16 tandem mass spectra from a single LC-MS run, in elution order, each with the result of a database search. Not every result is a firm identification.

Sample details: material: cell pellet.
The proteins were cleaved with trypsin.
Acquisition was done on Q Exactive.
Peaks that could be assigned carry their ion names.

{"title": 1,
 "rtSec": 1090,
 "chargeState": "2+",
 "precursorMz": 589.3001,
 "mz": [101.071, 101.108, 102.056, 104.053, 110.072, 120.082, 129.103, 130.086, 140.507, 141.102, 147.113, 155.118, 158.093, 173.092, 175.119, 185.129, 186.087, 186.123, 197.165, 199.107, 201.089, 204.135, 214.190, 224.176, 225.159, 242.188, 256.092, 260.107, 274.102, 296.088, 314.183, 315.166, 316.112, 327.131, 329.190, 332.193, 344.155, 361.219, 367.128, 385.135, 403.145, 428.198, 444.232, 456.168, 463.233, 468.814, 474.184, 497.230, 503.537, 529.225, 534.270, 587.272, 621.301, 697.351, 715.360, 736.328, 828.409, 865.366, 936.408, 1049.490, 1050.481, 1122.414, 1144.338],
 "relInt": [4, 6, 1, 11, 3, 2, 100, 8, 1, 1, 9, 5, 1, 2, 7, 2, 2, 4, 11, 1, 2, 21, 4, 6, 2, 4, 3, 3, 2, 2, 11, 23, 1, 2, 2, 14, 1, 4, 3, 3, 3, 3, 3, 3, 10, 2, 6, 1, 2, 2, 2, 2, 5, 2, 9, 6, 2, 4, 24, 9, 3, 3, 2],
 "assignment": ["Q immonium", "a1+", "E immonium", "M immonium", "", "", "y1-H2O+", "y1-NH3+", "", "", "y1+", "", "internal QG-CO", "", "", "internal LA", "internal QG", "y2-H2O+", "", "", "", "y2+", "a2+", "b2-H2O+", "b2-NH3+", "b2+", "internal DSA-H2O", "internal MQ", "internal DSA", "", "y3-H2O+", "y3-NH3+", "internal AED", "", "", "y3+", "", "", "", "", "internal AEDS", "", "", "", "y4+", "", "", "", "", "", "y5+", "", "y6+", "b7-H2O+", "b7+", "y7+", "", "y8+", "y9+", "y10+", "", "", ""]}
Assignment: KLAEDSAMQGK
Assignment confidence: very high, 99%

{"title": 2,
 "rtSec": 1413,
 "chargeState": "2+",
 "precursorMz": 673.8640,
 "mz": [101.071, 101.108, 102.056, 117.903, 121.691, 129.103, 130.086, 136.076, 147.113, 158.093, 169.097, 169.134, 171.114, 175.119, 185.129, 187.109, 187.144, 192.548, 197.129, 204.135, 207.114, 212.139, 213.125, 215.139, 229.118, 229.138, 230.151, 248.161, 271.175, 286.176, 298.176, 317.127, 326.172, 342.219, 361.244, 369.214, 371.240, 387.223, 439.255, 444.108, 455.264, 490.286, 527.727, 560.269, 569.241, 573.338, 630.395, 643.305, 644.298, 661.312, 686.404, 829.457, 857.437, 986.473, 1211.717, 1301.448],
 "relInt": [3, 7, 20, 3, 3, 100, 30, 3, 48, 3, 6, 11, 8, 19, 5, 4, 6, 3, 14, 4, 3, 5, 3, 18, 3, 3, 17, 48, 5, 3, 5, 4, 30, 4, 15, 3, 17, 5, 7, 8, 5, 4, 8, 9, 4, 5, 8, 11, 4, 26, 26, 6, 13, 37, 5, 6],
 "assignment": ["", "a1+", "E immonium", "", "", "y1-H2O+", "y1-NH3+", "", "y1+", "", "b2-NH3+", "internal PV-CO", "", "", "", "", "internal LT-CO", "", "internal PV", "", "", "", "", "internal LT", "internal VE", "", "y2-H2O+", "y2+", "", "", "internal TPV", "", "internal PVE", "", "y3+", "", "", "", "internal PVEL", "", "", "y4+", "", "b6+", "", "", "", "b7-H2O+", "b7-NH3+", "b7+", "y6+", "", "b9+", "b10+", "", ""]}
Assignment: KGTGSETPVELTK
Assignment confidence: very high, 99%

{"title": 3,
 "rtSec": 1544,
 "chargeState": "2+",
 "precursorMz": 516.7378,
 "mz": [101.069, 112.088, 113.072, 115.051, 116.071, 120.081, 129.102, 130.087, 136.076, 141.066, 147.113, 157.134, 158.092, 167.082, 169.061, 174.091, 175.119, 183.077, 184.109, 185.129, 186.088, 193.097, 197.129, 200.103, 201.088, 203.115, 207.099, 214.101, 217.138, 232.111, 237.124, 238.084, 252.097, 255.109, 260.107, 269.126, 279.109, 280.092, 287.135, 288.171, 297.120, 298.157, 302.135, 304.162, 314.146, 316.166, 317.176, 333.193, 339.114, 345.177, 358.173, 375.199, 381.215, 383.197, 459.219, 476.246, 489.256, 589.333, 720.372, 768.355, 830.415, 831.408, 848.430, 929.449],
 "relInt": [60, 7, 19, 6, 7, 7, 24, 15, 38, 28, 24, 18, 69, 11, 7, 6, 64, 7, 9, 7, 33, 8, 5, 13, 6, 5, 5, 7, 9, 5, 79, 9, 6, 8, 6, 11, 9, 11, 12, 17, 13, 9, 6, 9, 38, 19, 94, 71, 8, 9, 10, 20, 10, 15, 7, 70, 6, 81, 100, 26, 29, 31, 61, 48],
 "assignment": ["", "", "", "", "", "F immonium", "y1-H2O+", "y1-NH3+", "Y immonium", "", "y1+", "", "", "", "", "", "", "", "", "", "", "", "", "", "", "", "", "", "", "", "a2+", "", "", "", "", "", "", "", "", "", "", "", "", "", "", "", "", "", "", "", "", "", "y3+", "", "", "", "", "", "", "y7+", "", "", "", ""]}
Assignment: TYGTNDSFK
Assignment confidence: high, 90%

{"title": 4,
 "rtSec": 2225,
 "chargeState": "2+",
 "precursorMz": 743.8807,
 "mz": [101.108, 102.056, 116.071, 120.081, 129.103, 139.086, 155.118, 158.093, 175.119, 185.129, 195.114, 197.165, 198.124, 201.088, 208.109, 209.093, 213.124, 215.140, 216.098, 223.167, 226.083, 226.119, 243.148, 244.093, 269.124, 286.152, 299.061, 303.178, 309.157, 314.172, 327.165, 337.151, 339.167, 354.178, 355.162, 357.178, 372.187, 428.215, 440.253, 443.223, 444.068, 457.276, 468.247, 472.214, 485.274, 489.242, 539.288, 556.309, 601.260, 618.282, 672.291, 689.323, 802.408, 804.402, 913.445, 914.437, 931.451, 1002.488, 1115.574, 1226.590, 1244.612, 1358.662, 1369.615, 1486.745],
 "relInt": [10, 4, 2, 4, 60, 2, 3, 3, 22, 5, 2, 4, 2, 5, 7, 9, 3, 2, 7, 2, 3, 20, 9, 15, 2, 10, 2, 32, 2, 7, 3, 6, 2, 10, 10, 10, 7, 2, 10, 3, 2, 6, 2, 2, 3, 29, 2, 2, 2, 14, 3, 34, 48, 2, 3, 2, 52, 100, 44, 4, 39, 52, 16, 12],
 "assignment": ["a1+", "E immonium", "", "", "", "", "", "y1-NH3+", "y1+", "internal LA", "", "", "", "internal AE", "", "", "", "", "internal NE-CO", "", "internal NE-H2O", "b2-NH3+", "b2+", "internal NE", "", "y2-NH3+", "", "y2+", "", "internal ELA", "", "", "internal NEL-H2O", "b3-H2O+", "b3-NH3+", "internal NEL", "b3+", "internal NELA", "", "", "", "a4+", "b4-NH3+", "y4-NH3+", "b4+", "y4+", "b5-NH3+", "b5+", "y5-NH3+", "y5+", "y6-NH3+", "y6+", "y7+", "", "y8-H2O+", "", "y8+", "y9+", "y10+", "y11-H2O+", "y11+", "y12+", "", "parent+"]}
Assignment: KNELAELAEGEQR
Assignment confidence: very high, 99%

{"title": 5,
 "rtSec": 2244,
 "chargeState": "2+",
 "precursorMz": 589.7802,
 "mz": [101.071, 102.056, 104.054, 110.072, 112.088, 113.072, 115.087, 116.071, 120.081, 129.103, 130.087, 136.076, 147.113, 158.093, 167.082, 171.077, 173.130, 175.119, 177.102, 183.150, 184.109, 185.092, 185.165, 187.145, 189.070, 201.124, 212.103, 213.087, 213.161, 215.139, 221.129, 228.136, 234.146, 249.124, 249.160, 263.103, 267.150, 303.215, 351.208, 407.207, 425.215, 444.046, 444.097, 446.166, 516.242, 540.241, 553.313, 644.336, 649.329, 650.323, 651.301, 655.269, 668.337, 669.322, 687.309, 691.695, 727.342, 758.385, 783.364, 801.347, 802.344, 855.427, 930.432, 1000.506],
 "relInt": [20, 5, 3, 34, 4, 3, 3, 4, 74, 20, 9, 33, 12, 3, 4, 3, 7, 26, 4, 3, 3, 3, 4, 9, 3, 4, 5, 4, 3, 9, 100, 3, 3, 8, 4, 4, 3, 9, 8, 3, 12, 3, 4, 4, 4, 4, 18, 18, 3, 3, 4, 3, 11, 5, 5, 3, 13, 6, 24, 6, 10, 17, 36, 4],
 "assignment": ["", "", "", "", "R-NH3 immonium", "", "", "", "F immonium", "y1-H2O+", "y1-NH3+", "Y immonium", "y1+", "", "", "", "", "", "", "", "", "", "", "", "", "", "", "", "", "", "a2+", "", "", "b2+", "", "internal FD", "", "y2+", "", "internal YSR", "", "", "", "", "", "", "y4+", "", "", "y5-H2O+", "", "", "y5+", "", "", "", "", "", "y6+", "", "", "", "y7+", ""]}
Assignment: TFFDDYSRK
Assignment confidence: very high, 99%
Probable second peptide in the scan: HSTVFDNLPNPEDRK, 3+, precursor 590.30. Ions: b4+ 425.215, y5+ 644.336, b6+ 687.309, y6+ 758.385, y7+ 855.427

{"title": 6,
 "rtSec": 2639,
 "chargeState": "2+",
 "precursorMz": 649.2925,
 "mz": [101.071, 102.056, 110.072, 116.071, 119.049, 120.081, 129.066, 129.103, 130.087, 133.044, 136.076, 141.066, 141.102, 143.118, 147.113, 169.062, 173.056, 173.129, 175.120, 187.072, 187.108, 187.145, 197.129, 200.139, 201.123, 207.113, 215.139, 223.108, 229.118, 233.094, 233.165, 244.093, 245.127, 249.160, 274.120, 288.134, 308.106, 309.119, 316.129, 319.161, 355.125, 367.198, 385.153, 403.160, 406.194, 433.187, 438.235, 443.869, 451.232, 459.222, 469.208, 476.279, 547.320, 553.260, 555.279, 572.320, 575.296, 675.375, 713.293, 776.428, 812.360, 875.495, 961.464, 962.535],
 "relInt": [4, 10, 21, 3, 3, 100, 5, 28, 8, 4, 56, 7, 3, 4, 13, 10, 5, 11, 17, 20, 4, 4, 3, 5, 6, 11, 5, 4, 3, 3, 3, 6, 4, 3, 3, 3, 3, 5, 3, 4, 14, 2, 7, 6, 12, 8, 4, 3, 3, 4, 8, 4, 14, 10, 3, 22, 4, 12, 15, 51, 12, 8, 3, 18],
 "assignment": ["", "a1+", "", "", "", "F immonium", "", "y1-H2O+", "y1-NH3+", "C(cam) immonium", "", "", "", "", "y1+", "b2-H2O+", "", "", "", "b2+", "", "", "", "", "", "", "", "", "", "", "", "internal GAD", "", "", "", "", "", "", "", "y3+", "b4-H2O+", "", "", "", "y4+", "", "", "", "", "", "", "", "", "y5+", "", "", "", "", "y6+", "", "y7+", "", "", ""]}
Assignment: EGADLVC[+57.0215]FSGDK
Assignment confidence: very high, 99%
Probable second peptide in the scan: EGFSVTQATLSR, 2+, precursor 648.34. Ions: y1+ 175.120, y5+ 547.320, y6+ 675.375, y7+ 776.428, y8+ 875.495

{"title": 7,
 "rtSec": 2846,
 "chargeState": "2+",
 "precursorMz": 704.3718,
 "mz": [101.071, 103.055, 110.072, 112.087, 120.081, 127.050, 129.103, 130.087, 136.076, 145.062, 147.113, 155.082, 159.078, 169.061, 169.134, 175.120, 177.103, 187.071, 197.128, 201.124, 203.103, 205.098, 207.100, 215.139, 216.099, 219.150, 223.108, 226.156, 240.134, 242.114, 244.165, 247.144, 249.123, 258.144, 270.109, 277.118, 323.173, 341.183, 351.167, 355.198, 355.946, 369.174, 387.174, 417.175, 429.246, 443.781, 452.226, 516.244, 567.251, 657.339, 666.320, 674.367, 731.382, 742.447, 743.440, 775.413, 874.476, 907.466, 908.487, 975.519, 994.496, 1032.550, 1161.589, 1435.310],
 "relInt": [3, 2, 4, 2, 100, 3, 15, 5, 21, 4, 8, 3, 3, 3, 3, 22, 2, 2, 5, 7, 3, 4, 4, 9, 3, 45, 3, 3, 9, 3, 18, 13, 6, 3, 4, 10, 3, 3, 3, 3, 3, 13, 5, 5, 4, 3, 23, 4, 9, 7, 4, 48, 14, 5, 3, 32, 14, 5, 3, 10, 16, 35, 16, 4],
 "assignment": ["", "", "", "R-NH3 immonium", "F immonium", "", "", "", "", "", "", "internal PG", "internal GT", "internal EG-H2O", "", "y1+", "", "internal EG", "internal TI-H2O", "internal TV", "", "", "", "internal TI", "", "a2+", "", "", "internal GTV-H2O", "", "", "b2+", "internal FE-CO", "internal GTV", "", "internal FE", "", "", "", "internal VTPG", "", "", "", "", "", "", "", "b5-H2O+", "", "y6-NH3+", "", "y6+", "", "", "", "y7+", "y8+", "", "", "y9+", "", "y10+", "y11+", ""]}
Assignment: VFEGTVTPGMTIR
Assignment confidence: very high, 99%

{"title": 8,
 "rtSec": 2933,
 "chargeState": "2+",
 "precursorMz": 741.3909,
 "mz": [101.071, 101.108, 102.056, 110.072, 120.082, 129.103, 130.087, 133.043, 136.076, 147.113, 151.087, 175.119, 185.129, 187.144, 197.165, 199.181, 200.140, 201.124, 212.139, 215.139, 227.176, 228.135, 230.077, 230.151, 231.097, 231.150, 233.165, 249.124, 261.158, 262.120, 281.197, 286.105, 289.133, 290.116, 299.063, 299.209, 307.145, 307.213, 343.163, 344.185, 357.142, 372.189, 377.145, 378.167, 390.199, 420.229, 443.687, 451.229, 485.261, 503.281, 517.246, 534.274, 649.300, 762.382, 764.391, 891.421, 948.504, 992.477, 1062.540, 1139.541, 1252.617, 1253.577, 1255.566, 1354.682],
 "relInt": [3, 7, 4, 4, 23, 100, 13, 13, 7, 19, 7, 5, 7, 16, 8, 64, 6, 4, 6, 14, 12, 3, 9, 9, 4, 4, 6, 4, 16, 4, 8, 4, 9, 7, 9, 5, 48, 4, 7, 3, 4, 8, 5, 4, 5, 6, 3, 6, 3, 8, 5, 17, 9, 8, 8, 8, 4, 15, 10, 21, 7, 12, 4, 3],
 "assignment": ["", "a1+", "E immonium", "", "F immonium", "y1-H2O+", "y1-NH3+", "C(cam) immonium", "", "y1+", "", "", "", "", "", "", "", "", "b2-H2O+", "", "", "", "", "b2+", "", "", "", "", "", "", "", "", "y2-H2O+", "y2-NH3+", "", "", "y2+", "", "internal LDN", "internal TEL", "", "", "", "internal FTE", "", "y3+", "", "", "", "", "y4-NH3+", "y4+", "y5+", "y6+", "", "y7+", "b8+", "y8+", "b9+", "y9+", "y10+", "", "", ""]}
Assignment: KTLFTELDNIC[+57.0215]K
Assignment confidence: very high, 99%

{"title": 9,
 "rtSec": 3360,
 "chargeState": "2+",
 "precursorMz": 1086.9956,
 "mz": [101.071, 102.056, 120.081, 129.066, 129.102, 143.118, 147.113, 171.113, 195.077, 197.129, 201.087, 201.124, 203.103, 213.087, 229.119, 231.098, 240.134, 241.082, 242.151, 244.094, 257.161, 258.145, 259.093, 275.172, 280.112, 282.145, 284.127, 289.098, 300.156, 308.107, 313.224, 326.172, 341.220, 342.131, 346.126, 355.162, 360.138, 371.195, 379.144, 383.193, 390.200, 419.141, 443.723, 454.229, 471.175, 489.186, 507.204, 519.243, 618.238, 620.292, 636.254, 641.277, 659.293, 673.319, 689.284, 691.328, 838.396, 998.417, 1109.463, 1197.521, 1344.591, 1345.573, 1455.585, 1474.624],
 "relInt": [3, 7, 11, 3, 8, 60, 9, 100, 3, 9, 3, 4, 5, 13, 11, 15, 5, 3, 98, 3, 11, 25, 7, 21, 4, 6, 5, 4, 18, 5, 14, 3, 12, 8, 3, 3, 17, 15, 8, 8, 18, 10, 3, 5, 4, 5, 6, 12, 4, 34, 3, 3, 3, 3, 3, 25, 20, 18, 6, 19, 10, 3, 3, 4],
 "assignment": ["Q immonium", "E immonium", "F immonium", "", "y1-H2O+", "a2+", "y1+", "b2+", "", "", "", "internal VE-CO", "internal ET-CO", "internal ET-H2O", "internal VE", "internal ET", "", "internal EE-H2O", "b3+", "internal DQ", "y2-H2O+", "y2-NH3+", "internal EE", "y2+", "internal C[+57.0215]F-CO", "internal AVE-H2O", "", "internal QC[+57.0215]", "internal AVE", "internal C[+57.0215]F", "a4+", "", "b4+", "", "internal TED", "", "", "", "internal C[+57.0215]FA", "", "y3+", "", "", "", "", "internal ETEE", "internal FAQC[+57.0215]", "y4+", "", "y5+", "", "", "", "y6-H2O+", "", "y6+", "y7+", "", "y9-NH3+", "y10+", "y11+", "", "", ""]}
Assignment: AVAVETEEFAQC[+57.0215]FATEDQK
Assignment confidence: very high, 99%

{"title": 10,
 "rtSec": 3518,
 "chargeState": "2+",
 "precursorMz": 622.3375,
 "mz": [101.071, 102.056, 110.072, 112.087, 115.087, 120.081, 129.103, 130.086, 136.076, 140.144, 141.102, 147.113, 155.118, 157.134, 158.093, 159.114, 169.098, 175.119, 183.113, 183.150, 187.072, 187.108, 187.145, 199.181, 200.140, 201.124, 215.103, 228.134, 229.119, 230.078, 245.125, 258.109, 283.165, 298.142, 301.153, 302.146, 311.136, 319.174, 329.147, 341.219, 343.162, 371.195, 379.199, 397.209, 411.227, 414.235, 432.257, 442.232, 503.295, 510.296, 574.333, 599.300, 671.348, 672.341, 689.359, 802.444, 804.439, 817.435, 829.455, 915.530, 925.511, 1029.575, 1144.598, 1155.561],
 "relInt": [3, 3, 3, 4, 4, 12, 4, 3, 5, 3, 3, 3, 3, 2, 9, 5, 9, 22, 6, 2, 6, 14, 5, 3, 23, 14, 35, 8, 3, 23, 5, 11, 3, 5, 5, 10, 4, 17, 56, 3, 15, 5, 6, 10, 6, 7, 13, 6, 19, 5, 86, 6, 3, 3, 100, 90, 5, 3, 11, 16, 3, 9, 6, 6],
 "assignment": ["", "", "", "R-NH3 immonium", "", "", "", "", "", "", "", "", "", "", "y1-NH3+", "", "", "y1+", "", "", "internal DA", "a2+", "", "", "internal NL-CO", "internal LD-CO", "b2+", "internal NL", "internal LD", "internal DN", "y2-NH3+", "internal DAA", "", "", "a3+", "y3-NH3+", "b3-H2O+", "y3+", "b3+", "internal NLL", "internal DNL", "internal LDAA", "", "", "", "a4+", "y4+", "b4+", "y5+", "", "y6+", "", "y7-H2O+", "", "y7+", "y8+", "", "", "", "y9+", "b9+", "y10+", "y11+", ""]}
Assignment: VDNLLDAALGSR
Assignment confidence: very high, 99%

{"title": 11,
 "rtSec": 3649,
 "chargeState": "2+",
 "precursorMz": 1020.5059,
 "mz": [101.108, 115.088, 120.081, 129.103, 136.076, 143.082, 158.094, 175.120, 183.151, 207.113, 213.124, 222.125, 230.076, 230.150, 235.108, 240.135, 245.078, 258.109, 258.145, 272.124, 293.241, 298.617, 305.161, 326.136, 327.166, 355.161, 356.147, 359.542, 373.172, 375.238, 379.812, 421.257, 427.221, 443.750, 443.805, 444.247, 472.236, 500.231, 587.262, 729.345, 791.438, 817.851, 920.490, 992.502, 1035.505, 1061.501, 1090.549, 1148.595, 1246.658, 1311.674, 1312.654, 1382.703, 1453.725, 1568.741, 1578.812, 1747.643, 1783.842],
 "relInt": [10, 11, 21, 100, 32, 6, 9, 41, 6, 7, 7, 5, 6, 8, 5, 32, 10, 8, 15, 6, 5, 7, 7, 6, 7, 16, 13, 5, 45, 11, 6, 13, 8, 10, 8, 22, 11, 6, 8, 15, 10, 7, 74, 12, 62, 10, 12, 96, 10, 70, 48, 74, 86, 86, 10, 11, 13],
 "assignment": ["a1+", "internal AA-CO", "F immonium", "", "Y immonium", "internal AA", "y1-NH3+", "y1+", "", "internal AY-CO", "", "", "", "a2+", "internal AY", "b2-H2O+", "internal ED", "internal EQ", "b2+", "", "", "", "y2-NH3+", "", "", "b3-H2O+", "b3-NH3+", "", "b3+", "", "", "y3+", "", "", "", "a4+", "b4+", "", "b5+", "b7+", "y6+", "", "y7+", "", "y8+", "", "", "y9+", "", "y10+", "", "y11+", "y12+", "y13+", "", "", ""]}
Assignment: KEDVDAAYIDEQLEVFR
Assignment confidence: very high, 99%

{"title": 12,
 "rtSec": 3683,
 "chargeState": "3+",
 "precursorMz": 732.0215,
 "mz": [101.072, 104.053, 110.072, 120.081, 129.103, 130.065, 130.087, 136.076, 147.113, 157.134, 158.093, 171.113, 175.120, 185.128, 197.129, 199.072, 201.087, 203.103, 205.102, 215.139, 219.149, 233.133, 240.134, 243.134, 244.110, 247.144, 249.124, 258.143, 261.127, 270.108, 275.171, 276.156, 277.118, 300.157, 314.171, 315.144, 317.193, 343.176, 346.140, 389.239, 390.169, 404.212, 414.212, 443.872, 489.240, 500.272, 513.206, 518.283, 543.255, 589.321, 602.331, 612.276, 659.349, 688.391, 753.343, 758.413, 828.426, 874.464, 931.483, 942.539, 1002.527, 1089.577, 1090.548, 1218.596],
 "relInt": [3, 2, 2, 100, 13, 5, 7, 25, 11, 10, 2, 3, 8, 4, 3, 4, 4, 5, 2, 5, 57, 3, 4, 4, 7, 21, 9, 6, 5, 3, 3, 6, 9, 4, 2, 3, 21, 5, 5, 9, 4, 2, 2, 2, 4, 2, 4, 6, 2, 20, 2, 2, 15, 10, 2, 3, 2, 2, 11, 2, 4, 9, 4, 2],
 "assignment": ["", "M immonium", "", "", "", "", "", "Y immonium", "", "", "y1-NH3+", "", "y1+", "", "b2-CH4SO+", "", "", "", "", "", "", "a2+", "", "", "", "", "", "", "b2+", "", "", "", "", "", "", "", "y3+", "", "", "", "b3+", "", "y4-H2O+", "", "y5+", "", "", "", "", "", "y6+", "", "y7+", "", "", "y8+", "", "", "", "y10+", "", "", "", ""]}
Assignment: M[+15.9949]LELDENNNYALVGLGDAAR
Assignment confidence: high, 90%
Probable second peptide in the scan: VFESAGWVAELEK, 2+, precursor 732.88. Ions: y1+ 147.113, b2+ 247.144, y2+ 276.156, y3+ 389.239, y4+ 518.283, y5+ 589.321, y6+ 688.391, y7+ 874.464, y8+ 931.483, y9+ 1002.527, y11+ 1218.596

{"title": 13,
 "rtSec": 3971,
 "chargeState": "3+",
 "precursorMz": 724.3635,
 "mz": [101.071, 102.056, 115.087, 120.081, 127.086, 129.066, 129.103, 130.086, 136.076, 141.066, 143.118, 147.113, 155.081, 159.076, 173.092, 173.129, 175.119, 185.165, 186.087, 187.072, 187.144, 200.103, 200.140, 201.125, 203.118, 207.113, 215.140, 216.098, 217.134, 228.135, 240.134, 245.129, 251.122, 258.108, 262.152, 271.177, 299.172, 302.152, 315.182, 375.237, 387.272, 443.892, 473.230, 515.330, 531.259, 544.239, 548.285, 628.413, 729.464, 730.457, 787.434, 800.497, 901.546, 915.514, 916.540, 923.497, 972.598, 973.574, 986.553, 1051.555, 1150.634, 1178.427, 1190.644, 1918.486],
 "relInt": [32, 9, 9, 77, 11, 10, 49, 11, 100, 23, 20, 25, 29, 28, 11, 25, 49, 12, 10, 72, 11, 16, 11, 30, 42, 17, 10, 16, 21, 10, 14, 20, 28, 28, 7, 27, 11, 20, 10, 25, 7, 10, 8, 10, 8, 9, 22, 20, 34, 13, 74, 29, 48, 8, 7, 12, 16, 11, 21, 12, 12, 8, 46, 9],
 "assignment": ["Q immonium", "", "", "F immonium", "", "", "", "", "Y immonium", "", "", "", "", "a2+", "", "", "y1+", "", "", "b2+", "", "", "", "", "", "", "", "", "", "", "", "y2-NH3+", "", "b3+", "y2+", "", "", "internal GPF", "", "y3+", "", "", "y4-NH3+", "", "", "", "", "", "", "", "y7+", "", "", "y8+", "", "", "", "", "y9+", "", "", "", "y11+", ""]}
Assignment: ADAYGPFMQGFAKPLSDLSR
Assignment confidence: high, 90%
Probable second peptide in the scan: LSGTVSQNVDAQATATLQVLR, 3+, precursor 724.73. Ions: b2+ 201.125, y3+ 387.272, y4+ 515.330, y5+ 628.413, y6+ 729.464, y7+ 800.497, y8+ 901.546

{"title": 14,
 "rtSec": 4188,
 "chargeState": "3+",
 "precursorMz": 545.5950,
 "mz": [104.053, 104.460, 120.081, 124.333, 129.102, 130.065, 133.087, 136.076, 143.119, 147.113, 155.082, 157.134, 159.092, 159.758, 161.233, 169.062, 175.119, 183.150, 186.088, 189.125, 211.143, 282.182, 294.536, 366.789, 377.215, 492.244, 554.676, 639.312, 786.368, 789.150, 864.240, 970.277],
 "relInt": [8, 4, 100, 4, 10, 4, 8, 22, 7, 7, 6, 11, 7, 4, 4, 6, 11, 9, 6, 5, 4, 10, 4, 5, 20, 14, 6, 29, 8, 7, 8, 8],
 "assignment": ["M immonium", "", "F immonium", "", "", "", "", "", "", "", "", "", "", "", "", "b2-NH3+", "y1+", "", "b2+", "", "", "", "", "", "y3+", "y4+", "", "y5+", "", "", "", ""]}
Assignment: GQFALSNMFFDTTR
Assignment confidence: high, 90%

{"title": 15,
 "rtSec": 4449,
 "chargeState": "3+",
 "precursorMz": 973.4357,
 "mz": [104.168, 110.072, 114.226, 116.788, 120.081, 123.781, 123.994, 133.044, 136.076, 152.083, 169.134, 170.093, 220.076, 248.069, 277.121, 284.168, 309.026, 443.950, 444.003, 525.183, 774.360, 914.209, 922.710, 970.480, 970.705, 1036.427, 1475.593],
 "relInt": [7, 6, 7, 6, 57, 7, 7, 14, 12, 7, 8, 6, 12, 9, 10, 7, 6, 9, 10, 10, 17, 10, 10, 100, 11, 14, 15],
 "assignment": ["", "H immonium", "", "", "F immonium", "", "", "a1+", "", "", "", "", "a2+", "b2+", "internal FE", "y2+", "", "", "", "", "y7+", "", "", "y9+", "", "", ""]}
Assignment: C[+57.0215]SFEVAAM[+15.9949]DLGMGSTFLDPVSSQMGHK
Assignment confidence: very low, 30%
Other candidates: C[+57.0215]SFEVAAMDLGM[+15.9949]GSTFLDPVSSQMGHK [very low, 30%]

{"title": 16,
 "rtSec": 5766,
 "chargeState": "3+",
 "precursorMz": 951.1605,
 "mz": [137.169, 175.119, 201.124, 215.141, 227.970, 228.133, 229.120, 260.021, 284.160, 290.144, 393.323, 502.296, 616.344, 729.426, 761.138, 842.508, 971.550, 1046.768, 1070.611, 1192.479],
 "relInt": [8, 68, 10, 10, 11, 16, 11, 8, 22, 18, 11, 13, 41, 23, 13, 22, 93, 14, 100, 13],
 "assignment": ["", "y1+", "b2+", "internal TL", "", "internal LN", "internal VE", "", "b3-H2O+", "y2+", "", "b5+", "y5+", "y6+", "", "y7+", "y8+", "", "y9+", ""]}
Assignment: LSTLSSEDYTAAGGVESIVEILNLVDR
Assignment confidence: high, 90%